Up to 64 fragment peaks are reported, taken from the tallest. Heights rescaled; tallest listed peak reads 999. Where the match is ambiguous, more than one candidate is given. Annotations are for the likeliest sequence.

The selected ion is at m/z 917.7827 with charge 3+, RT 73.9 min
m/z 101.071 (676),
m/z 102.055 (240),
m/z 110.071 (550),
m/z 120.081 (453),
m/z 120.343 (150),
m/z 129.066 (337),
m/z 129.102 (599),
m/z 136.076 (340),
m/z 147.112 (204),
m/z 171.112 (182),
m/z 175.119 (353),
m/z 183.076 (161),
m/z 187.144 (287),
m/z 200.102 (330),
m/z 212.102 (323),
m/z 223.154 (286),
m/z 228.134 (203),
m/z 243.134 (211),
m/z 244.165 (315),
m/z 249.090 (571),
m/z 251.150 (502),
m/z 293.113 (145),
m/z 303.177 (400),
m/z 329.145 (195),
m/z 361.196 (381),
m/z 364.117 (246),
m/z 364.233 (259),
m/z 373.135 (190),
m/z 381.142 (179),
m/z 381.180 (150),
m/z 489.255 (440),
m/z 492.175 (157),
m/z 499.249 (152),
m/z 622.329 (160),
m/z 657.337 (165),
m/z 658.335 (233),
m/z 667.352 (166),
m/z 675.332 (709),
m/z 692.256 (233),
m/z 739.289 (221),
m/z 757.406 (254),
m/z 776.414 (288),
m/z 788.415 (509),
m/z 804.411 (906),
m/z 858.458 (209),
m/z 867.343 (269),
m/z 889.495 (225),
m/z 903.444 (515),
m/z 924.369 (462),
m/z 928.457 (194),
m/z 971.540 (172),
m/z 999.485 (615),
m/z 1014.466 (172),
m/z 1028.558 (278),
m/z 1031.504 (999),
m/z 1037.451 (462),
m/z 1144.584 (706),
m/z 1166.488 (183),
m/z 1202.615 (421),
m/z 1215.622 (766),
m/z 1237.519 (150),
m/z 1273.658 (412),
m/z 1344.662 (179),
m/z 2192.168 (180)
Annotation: 147.112 = y1 | 244.165 = y2 | 658.335 = y6 | 757.406 = y7 | 858.458 = y8 | 971.540 = y9 | 1028.558 = y10 | 1202.615 = y12 | 1273.658 = y13 | 739.289 = b6 | 867.343 = b7 | 924.369 = b8 | 1037.451 = b9 | 1166.488 = b10 | 1237.519 = b11 | 129.102 = y1-H2O | 329.145 = EAQ internal | 101.071 = imm(Q) | 102.055 = imm(E) | 110.071 = imm(H)
Proposed sequence: N(+0.98)HEEEVQGLEAQIASSGLTVEVDAPK
Posterior probability: 0.95
Runners-up: none close
Chemical formula: C116H187N31O46; Intensity explained: 30%; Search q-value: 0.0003; Stretches of unproven order: N1-V6, Q12-I13, E21-A24

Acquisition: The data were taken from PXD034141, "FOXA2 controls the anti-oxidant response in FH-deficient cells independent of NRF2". Taxonomy: Mus musculus. Sample details: strain: Fh1-/- clone 1 cell line; material: cells; genotype: Fh1 knockout; time: 48 hours culture; extract: RIME immunoprecipitation, on-bead tryptic digest. The protease used was trypsin. Recorded with HCD fragmentation (instrument: Q Exactive HF).